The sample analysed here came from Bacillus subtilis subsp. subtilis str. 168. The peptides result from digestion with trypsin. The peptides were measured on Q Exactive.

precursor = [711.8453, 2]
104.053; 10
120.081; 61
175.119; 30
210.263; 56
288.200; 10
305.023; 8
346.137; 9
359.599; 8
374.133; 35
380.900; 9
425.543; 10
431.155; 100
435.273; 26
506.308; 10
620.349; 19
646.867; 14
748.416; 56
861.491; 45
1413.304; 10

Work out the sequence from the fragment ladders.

Given a precursor m/z of 711.8453 and a charge of 2+, the neutral mass equals 1421.676 Da.

Beginning at water plus a proton (19.018), read the y ions from the C-terminus:
y1 175.119: +156.101 = R
y2 288.200: +113.081 = L/I
y3 435.273: +147.073 = F
y4 506.308: +71.035 = A
y5 620.349: +114.041 = N
y6 748.416: +128.067 = Q
y7 861.491: +113.075 = L/I
From the final y ion to the full peptide (MH+): 561.19 = an unread stretch

b series, reading in from the N-terminus, initial value a proton (1.007):
b? 374.133: +373.126 = an unread stretch
b? 431.155: +57.022 = G

Between the cleavages of b 431.155 and y 861.491, by the precursor mass: 131.04 = M

So far the sequence reads {373.126}GMLQNAFLR, with masses in place of the unread parts. Any L could be I.

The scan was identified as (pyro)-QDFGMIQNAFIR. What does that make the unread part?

Gap 373.126 -> (pyro)-QDF (373.127)
Its calculated mass is 1421.676 Da, and the precursor gives 1421.676.

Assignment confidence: confident
Peak identities: y1+ 175.119, y2+ 288.200, y3+ 435.273, y4+ 506.308, y5+ 620.349, y6+ 748.416, y7+ 861.491, b3+ 374.133, b4+ 431.155, a3+ 346.137, imm M 104.053, imm F 120.081